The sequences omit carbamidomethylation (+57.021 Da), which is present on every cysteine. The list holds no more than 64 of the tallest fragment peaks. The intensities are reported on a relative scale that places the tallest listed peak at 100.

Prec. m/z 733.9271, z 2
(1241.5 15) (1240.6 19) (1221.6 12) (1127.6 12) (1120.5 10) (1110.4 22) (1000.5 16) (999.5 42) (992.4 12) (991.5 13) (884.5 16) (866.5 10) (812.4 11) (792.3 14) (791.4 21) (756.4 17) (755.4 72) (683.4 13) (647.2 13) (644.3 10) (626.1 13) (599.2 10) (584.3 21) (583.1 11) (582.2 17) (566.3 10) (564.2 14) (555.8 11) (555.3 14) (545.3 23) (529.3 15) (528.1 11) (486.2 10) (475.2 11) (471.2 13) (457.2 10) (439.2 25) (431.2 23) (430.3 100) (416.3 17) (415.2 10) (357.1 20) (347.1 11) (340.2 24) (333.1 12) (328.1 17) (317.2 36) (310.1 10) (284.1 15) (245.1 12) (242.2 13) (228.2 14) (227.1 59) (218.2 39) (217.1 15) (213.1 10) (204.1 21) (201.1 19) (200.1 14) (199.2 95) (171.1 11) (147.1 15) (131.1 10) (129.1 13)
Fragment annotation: y1 at 147.1; y2 at 204.1; y3 at 317.2; y4 at 416.3; y5 at 529.3; y7 at 755.4; y8 at 884.5; y9 at 999.5; y10 at 1127.6; y11 at 1240.6; b2 at 227.1; b3 at 340.2; y1-H2O at 129.1; y8-H2O at 866.5; b5-NH3 at 566.3; b7-H2O at 791.4; a2 at 199.2; a5 or y10-H2O²⁺ at 555.3; y7 13C at 756.4; y9 13C at 1000.5; y11 13C at 1241.5
Best match: IILQDEPELVLGK
Estimated probability: 99%
Modifications: none
Molecular formula: C67H115N15O21
Calculated monoisotopic mass: 1465.8392 Da
Matched intensity: 44%
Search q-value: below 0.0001
Protein's organism: Trichodesmium erythraeum
Measured neutral mass: 1465.840 Da
Order taken from the database: P7-E8

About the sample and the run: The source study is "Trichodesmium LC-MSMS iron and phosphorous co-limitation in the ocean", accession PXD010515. Species: Trichodesmium erythraeum IMS101. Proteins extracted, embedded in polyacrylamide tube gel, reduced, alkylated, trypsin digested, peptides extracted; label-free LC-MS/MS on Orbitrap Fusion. Experimental condition: strain: IMS101. The sample was digested using trypsin. Mass spectrometer: Orbitrap Fusion. Fragment m/z values are accurate only to about 0.5.